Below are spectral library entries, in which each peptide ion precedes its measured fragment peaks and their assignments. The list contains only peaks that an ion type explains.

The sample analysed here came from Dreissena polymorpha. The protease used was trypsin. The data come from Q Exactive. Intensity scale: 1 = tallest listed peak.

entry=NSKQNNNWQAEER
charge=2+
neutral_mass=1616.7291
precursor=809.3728
        #   peak_mz intensity Annotation
        1   175.119      0.44        y1
        2   304.161      0.48        y2
        3   504.248      0.28        y4
        4   632.303      0.30        y5
        5   708.840      0.26     y11++
        6   800.862      1.00 parent-NH3++
        7   818.379      0.33        y6
        8   932.422      0.47        y7
        9  1046.455      0.34        y8
       10  1160.507      0.95        y9
       11  1271.547      0.37   y10-NH3
       12  1288.562      0.92       y10
Probability correct: 0.99

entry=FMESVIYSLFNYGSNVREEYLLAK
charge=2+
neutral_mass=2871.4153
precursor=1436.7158
        #   peak_mz intensity Annotation
        1   218.149      0.26        y2
        2   251.122      0.40        a2
        3   261.090      0.22 internal ME
        4   279.115      0.28        b2
        5   331.233      0.32        y3
        6   408.158      0.30        b3
        7   444.315      0.11        y4
        8   477.180      0.28    b4-H2O
        9   495.189      0.31        b4
       10   566.264      0.21        a5
       11   576.246      0.44    b5-H2O
       12   594.256      0.25        b5
       13   607.378      0.11        y5
       14   689.340      0.15    b6-H2O
       15  1021.567      0.12        y8
       16  1083.551      0.22     y18++
       17  1140.088      0.23     y19++
       18  1321.718      0.18       y11
       19  1378.730      0.68       y12
       20  1428.209      0.19 parent-NH3++
       21  1541.785      0.36       y13
       22  1655.834      0.62       y14
       23  1785.870      0.25   y15-NH3
       24  1802.913      0.86       y15
       25  1915.999      0.38       y16
       26  2003.007      0.79       y17
       27  2166.089      1.00       y18
       28  2266.027      0.10       b19
       29  2279.175      0.53       y19
Probability correct: 0.99

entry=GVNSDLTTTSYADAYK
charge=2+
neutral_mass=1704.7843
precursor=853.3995
        #   peak_mz intensity Annotation
        1   129.102      1.00        a2
        2   130.086      0.12    y1-NH3
        3   136.076      0.30     imm Y
        4   147.113      0.28        y1
        5   157.097      0.36        b2
        6   184.071      0.10 internal NS-H2O
        7   197.127      0.07 internal LT-H2O
        8   202.082      0.37 internal NS
        9   215.140      0.08 internal LT
       10   271.140      0.22        b3
       11   299.101      0.12 internal NSD-H2O
       12   310.175      0.12        y2
       13   317.107      0.40 internal NSD
       14   381.213      0.13        y3
       15   496.238      0.12        y4
       16   567.273      0.12        y5
       17   568.270      0.07    b6-H2O
       18   730.341      0.25        y6
       19   817.375      0.33        y7
       20   918.419      0.31        y8
       21  1019.469      0.59        y9
       22  1120.519      0.66       y10
       23  1233.601      0.31       y11
       24  1348.627      0.09       y12
Probability correct: 0.99

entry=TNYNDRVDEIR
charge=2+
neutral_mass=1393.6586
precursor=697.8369
        #   peak_mz intensity Annotation
        1   102.055      0.06     imm E
        2   112.087      0.05 imm R-NH3
        3   136.076      0.17     imm Y
        4   158.092      0.11    y1-NH3
        5   175.119      0.66        y1
        6   216.098      0.31        b2
        7   271.175      0.06    y2-NH3
        8   288.203      1.00        y2
        9   394.224      0.36      y6++
       10   417.245      0.36        y3
       11   532.269      0.09        y4
       12   631.342      0.09        y5
       13   688.833      0.10 parent-H2O++
       14   689.326      0.19 parent-NH3++
       15   764.330      0.07        b6
       16   770.419      0.06    y6-NH3
       17   885.438      0.07    y7-NH3
       18   978.428      0.48        b8
       19   999.483      0.14    y8-NH3
       20  1079.473      0.12        a9
       21  1107.471      0.48        b9
       22  1192.558      0.06       a10
       23  1220.549      0.08       b10
Probability correct: 0.99

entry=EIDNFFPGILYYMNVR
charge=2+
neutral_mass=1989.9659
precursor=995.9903
        #   peak_mz intensity Annotation
        1   155.081      0.05 internal PG
        2   175.120      0.10        y1
        3   215.140      0.11        a2
        4   230.077      0.13 internal DN
        5   243.134      0.05        b2
        6   268.165      0.07 internal PGI
        7   377.146      0.08 internal DNF
        8   601.263      0.12    b5-H2O
        9   619.270      0.05        b5
       10   682.335      0.05        y5
       11   845.396      0.10        y6
       12   958.478      0.13        y7
       13  1128.579      0.07        y9
       14  1225.640      1.00       y10
       15  1372.703      0.30       y11
Probability correct: 0.99

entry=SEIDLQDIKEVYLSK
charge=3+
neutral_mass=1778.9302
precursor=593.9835
        #   peak_mz intensity Annotation
        1   129.102      0.40    y1-H2O
        2   130.086      0.11    y1-NH3
        3   136.076      0.23     imm Y
        4   147.113      0.20        y1
        5   189.087      1.00        a2
        6   201.123      0.35 internal LS
        7   215.139      0.13 internal EI-CO
        8   216.135      0.09    y2-H2O
        9   217.082      0.66        b2
       10   229.118      0.26 internal ID
       11   234.145      0.46        y2
       12   242.149      0.10 internal LQ
       13   243.132      0.07 internal EI
       14   244.093      0.14 internal QD
       15   347.228      0.14        y3
       16   357.174      0.16 internal DLQ
       17   472.203      0.12 internal DLQD
       18   510.292      0.15        y4
       19   602.833      0.06 y10-H2O++
       20   603.327      0.13 y10-NH3++
       21   609.364      0.08        y5
       22   668.379      0.14     y11++
       23   720.387      0.06    y6-H2O
       24   725.893      0.15     y12++
       25   738.405      0.13        y6
       26   782.438      0.06     y13++
       27   866.495      0.17        y7
       28   979.581      0.11        y8
       29  1094.609      0.18        y9
Probability correct: 0.99